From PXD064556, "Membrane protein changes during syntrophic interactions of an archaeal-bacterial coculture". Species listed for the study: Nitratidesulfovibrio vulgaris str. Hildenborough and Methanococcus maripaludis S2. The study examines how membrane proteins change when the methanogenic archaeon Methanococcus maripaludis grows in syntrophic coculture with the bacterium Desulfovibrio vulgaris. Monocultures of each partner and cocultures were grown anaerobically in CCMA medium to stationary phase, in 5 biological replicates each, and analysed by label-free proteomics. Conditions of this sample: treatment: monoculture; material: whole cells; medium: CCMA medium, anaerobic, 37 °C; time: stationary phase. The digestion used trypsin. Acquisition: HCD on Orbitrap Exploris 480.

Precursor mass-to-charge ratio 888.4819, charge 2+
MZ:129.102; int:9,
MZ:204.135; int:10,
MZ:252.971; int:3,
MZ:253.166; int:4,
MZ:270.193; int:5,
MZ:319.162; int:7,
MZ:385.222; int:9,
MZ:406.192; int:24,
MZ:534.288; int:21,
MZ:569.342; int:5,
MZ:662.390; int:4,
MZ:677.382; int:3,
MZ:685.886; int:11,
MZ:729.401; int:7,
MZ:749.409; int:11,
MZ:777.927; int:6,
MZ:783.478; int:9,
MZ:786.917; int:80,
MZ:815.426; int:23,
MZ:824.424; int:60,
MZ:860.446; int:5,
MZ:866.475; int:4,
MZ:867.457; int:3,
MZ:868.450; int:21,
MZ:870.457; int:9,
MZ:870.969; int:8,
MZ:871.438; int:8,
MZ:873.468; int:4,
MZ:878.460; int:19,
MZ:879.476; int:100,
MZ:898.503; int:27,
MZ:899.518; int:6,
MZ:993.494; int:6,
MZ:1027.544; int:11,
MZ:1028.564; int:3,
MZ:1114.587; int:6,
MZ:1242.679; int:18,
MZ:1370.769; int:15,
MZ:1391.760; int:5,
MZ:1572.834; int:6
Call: LRDIATIDESKKSDGK (99%)
Calculated mass: 1774.9425 Da
Precursor mass error: +3.8 ppm
Bond coverage: 12 of 15
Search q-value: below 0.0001
Protein: Methanogenesis marker protein 17 (MMP0656, Q6LZH2)
Neutral mass: 1774.949 Da
Order taken from the database: L1-R2, I4-A5, T6-I7
Interpreted peaks: y2 = 204.135; y3 = 319.162; y4 = 406.192; y5 = 534.288; y6 = 662.390; y7 = 749.409; y8 = 878.460; y9 = 993.494; y13 = 1391.760; b2 = 270.193; b3 = 385.222; b5 = 569.342; b7 = 783.478; b8 = 898.503; b9 = 1027.544; b10 = 1114.587; b11 = 1242.679; b12 = 1370.769; b12^2 = 685.886; b13^2 = 729.401; b14 = 1572.834; b14^2 = 786.917; b15^2 = 815.426; y1-H2O = 129.102; y8-H2O = 860.446; b2-NH3 = 253.166; b12-NH3^2 = 677.382; p-H2O^2 = 879.476